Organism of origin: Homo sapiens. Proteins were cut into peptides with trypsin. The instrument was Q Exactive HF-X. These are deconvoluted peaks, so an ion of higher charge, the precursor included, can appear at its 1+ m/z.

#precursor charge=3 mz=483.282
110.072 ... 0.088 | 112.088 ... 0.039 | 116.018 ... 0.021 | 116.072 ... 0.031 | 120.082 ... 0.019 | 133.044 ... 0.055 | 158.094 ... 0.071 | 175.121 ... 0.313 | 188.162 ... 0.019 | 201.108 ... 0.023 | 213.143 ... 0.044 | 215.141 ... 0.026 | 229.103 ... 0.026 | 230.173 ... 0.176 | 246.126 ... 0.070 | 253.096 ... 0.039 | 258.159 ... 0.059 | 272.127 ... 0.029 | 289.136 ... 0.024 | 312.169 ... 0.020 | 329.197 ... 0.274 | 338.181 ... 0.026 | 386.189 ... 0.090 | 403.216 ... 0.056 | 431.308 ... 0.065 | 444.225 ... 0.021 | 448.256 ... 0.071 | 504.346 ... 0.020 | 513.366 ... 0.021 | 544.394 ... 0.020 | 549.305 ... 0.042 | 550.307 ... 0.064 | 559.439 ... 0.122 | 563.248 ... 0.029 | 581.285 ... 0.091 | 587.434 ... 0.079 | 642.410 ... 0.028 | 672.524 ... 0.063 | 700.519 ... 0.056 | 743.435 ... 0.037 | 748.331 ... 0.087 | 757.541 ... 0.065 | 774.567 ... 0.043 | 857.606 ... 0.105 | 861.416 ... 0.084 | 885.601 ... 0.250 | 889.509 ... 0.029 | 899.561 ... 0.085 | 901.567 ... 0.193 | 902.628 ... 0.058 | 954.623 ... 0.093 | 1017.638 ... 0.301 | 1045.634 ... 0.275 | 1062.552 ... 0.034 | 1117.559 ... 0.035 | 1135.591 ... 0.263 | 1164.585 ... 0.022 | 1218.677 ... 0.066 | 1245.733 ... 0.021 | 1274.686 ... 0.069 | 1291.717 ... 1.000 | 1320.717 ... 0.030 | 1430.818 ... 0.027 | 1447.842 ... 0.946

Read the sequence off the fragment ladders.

The precursor ion (m/z 483.282, charge 3+) has a neutral mass of 1446.824 Da.

The y-ion series, read from the C-terminus, with a start of 19.018 (water plus a proton):
y1 175.121: +156.103 = R
y3 403.216: +228.095 = possibly D + L/I, or E + V, or M + P, or N + N (order not shown)
y4 563.248: +160.032 = C(+57.02)
y6 748.331: +185.083 = possibly A + N, or G + Q (order not shown)
y7 861.416: +113.085 = L/I
From the final y ion to the full peptide (MH+): 586.42 = K(+229.16) with the terminal +229.16

Beginning at a proton (1.007), read the b ions from the N-terminus:
b1 587.434: +586.427 = K(+229.16) with the terminal +229.16
b2 700.519: +113.085 = L/I
b3 757.541: +57.022 = G
b4 885.601: +128.060 = Q
b5 1045.634: +160.033 = C(+57.02)
Remaining mass between the last b ion and MH+ - H2O: 384.19 = an open gap

Combined: [TMT6plex]-K[TMT6plex]LGQC[Carbamidomethyl][gap 228.095]R. These steps give only the mass of each gap. L = Leu or Ile.

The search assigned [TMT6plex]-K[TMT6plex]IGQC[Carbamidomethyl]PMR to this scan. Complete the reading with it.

The gap of 228.095 is PM, calculated 228.093.
The peptide's calculated mass is 1446.821 Da.

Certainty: confident
Annotation: immonium R-NH3 = 112.088, immonium C(cam) = 133.044, y1-NH3 = 158.094, y1 = 175.121, intact tag = 230.173, y2-NH3 = 289.136, y3-NH3 = 386.189, y3 = 403.216, a1 = 559.439, y4 = 563.248, b1 = 587.434, a2 = 672.524, b2 = 700.519, y6 = 748.331, b3 = 757.541, a4 = 857.606, y7 = 861.416, b4 = 885.601, a5 = 1017.638, b5 = 1045.634, precursor = 1447.842